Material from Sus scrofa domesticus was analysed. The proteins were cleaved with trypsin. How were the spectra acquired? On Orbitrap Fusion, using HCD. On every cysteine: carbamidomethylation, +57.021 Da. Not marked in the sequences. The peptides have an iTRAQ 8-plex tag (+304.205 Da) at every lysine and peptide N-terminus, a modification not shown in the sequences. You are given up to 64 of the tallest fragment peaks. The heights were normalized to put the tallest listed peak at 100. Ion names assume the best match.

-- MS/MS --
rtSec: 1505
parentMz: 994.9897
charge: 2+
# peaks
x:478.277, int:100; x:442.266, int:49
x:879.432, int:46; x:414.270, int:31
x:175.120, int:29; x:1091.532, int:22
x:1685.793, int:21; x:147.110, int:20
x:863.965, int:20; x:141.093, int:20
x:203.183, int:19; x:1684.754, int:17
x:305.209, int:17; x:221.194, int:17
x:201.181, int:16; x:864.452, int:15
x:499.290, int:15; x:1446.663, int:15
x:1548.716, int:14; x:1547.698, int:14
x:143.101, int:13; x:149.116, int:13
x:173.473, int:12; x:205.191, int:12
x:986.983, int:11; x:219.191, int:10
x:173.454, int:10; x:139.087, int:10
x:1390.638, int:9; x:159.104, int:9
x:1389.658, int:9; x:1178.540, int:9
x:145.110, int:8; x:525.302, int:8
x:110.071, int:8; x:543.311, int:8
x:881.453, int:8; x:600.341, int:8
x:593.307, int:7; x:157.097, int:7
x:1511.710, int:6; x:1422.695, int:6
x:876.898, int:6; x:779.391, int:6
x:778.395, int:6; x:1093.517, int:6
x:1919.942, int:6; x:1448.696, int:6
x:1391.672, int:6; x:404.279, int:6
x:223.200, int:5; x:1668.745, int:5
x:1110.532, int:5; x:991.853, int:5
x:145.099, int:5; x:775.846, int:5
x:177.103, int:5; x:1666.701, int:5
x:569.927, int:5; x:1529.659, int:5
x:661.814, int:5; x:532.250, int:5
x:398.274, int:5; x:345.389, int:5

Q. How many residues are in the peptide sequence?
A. Residues: 16.

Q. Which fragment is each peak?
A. 175.120 y1 +R, 478.277 y4 +GFV, 593.307 y5 +D, 778.395 y7 +AN, 879.432 y8 +T, 1091.532 y10 +PD, 1178.540 y11 +S, 1389.658 y13 +PN, 1446.663 y14 +G, 1547.698 y15 +T, 442.266 b1 +H, 543.311 b2 +T, 600.341 b3 +G, 1110.532 b8, 1511.710 b12, 525.302 b2-H2O, 881.453 b6-NH3, 1093.517 b8-NH3, 775.846 b13-H2O++, 414.270 a1, 110.071 imm H, 779.391 y7 M+1

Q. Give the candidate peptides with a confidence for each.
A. HTGPNSPDTANDGFVR
Est. probability: 99%

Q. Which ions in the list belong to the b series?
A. b1, b2, b3, b8 and b12.

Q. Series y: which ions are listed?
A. y1, y4, y5, y7, y8, y10, y11, y13, y14 and y15.